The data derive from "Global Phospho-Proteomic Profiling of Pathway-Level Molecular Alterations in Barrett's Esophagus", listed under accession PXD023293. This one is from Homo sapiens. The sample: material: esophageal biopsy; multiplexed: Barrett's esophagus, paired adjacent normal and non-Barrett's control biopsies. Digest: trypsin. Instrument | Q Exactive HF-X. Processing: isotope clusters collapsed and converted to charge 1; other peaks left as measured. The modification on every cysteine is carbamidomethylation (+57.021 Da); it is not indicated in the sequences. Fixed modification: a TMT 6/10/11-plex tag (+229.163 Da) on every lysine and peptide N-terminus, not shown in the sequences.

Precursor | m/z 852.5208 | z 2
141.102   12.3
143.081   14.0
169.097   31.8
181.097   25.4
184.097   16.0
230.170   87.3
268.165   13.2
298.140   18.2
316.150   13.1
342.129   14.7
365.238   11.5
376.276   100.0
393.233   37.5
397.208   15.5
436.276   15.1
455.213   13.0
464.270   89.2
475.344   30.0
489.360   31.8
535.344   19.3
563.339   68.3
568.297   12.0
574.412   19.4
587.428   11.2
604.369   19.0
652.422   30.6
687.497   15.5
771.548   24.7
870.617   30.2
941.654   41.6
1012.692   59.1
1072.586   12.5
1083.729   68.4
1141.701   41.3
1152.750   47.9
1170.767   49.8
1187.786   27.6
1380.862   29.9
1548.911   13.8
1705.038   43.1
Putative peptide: YAVPDEILVVK
Match confidence: firm
Modified residues: only the fixed ones | Mass error: -0.3 ppm | Backbone bonds with an ion: 7 of 10 | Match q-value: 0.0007 | Source protein: Acetyl-coenzyme A synthetase 2-like, mitochondrial (ACSS1, Q9NUB1) | Position in protein: 623-633 | Measured neutral mass: 1703.027 Da | Residues the ladder does not order: P4-I7
Peak identities: 230.170: intact tag | 268.165: internal AVP | 342.129: internal PDE | 365.238: a1 | 376.276: y1 | 393.233: b1 | 436.276: a2 | 455.213: internal PDEI | 464.270: b2 | 475.344: y2 | 535.344: a3 | 563.339: b3 | 568.297: internal PDEIL | 574.412: y3 | 687.497: y4 | 1141.701: y8